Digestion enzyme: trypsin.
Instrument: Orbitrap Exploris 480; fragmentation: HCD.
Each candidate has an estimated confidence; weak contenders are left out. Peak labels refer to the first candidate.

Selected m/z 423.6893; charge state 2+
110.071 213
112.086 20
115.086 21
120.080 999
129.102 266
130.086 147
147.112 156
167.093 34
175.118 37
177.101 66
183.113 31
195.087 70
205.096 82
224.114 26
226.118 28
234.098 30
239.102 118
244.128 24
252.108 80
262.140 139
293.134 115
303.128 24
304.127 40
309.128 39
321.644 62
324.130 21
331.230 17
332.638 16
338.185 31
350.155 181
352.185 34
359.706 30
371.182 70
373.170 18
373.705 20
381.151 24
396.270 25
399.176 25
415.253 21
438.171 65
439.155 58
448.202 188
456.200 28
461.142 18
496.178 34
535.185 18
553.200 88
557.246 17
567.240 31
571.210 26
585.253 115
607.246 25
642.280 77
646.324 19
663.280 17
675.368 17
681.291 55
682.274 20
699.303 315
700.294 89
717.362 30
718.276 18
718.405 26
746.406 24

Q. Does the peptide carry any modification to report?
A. None to report.

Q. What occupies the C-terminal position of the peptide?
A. That is lysine (K).

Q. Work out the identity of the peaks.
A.
  147.11 y_1 +K
  262.14 y_2 +D
  448.20 y_4 +GE
  293.13 y_5²⁺ +H
  642.28 y_6 +G
  321.64 y_6²⁺
  699.30 y_7 +G
  350.16 y_7²⁺
  205.10 b_2 +FG
  399.18 b_4 +GH
  456.20 b_5 +G
  129.10 y_1-H2O
  130.09 y_1-NH3
  244.13 y_2-H2O
  373.17 y_3-H2O
  681.29 y_7-H2O
  682.27 y_7-NH3
  177.10 a_2
  371.18 a_4
  167.09 int. GH-CO
  195.09 int. GH
  252.11 int. GGH
  309.13 int. GGHG
  324.13 int. HGE
  381.15 int. GHGE
  439.16 int. HGED
  110.07 Imm-H
  120.08 Imm-F

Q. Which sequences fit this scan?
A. FGGHGEDK
Est. probability: 0.99

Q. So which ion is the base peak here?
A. The m/z 120.080 peak is Imm-F, meaning the immonium ion of phenylalanine.

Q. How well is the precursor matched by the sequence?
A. Error in ppm: -3.2 (calculated m/z 423.6907).

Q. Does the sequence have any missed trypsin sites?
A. Count: 0.

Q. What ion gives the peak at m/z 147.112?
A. The annotation at m/z 147.112 is y_1, which stands for the last residue (K), charge 1+.